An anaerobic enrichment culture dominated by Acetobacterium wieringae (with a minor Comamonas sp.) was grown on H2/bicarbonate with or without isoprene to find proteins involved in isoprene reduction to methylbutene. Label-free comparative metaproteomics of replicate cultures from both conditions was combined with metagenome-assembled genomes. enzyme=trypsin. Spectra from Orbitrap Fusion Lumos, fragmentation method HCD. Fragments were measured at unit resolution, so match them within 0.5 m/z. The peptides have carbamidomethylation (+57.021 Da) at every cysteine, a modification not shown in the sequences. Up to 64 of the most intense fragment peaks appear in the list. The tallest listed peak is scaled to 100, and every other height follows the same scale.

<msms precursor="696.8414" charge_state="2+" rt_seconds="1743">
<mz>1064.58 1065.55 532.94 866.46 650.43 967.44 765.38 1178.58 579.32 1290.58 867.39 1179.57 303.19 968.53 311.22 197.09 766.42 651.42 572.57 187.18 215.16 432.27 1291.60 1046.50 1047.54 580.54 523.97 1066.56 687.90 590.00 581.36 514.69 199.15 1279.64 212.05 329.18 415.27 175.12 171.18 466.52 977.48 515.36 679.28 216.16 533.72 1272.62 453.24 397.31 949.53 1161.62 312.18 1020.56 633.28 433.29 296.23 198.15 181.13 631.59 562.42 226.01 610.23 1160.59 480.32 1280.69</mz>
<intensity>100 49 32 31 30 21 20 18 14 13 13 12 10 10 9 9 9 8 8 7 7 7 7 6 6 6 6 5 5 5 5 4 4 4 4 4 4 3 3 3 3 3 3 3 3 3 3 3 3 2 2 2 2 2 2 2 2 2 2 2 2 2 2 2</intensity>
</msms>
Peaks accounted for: 175.12 -> y1, 303.19 -> y2, 432.27 -> y3, 579.32 -> y4, 650.43 -> y5, 765.38 -> y6, 866.46 -> y7, 967.44 -> y8, 1064.58 -> y9, 532.94 -> y9^2, 1178.58 -> y10, 590.00 -> y10^2, 1279.64 -> y11, 215.16 -> b2, 329.18 -> b3, 415.27 -> y3-NH3, 633.28 -> y5-NH3, 949.53 -> y8-H2O, 1046.50 -> y9-H2O, 1160.59 -> y10-H2O, 1161.62 -> y10-NH3, 197.09 -> b2-H2O, 311.22 -> b3-H2O, 187.18 -> a2, 687.90 -> parent-H2O^2, 433.29 -> y3 isotope, 651.42 -> y5 isotope, 766.42 -> y6 isotope, 867.39 -> y7 isotope, 968.53 -> y8 isotope, 1065.55 -> y9 isotope, 1179.57 -> y10 isotope, 1280.69 -> y11 isotope
Match: LTNPTTDAFEQR
Confidence: confident, 99%
Other possibilities: none
Formula: C59H93N17O22 | Precursor mass error: +0.1 ppm | Bonds covered: 11 of 11 | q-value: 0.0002 | Precursor neutral mass: 1391.668 Da | Order not fixed by the main ion series: none